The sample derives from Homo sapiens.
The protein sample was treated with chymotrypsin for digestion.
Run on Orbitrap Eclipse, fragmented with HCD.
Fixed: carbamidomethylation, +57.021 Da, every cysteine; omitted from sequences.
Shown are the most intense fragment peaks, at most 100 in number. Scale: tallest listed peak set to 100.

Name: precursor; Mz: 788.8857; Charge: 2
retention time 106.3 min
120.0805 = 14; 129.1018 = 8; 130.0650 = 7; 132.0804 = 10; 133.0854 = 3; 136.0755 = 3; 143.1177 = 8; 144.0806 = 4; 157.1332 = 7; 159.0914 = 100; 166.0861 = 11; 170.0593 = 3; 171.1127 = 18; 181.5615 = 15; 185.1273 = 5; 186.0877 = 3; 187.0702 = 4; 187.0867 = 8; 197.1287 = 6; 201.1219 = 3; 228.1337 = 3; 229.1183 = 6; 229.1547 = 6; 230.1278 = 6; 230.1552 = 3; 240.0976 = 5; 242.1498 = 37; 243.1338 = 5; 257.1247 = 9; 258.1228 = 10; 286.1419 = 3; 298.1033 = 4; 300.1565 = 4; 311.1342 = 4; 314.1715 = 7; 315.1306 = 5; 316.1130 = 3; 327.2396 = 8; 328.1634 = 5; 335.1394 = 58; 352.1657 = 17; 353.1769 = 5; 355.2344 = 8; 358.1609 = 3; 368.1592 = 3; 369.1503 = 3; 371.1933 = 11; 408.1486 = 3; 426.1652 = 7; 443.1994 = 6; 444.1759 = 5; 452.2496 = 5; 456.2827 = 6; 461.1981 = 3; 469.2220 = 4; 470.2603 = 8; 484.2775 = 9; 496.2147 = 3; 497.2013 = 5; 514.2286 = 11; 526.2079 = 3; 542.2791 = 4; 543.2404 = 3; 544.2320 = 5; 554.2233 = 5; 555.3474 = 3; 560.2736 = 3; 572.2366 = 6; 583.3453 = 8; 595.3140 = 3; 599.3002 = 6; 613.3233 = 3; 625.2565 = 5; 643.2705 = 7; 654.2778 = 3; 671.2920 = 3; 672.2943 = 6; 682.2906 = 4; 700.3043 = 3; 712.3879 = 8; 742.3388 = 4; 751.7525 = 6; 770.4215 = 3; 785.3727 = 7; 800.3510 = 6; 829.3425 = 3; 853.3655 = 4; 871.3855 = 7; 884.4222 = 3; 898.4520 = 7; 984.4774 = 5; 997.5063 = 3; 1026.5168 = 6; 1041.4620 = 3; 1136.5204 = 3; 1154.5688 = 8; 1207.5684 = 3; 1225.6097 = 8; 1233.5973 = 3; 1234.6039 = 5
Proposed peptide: GLAIEVEGEQQAWF (0.99)
Share of listed intensity explained: 43%
Bonds covered: 11 of 13
Species: Homo sapiens
Precursor neutral mass: 1575.757 Da
Assigned peaks: 120.0805 imm F | 143.1177 a2 | 159.0914 imm W | 166.0861 y1 | 171.1127 b2 | 242.1498 b3 | 286.1419 int(VEG) | 298.1033 int(EGE-H2O) | 314.1715 int(AIE) | 315.1306 int(GEQ) | 316.1130 int(EGE) | 327.2396 a4 | 328.1634 int(QQA) | 352.1657 y2 | 355.2344 b4 | 358.1609 int(EVE) | 444.1759 int(EGEQ) | 456.2827 a5 | 484.2775 b5 | 555.3474 a6 | 583.3453 b6 | 712.3879 b7 | 898.4520 b9 | 1026.5168 b10 | 1154.5688 b11 | 1225.6097 b12